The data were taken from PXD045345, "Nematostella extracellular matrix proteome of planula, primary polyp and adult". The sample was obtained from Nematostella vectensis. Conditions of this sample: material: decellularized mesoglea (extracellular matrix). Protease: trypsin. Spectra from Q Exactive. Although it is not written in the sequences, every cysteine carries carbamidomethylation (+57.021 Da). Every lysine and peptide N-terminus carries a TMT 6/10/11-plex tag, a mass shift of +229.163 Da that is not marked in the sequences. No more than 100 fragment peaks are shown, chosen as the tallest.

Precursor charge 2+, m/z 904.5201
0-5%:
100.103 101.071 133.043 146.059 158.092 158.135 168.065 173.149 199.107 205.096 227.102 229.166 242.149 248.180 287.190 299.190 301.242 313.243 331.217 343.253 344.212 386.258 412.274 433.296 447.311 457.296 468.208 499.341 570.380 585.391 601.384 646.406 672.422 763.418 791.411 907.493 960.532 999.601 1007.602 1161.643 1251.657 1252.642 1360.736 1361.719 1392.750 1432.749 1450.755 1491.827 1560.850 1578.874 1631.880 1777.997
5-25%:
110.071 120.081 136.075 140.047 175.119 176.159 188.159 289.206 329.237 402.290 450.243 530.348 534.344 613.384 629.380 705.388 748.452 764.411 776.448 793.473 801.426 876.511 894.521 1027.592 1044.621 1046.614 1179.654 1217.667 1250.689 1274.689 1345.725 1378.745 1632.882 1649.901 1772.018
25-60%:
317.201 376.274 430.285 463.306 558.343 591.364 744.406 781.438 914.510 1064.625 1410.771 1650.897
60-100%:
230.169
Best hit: SIQADGLLW(kyn)GASK
Confidence: probable
Runners-up: none
Modifications: oxidation to kynurenine on W9
Backbone bonds with an ion: 12 of 12
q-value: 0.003
From protein: Translation elongation factor EF1B beta/delta subunit guanine nucleotide exchange domain-containing protein (NEMVEDRAFT_v1g155941, A8DVB0)
Protein's organism: Nematostella vectensis
Precursor neutral mass: 1807.026 Da
Residues the ladder does not order: none
Assignments: {"tag ion": 230.169, "b5": 744.406, "b1": 317.201, "y8": 1064.625, "b3": 558.343, "y4": 591.364, "y1": 376.274, "b7": 914.510, "y2": 463.306, "b2": 430.285, "y5": 781.438, "b6": 801.426, "y6": 894.521, "b8": 1027.592, "y5-NH3": 764.411, "a2": 402.290, "b4": 629.380, "y10": 1250.689, "y9": 1179.654, "y3": 534.344, "a1": 289.206, "y6-H2O": 876.511, "y11": 1378.745, "b9": 1217.667, "a3": 530.348, "b10": 1274.689, "y8-H2O": 1046.614, "b11": 1345.725, "b2-H2O": 412.274, "a4": 601.384, "y11-NH3": 1361.719, "y12": 1491.827, "Q immonium": 101.071, "y7": 1007.602, "b12": 1432.749, "y11-H2O": 1360.736, "a8": 999.601, "int(IQ)": 242.149, "y9-H2O": 1161.643}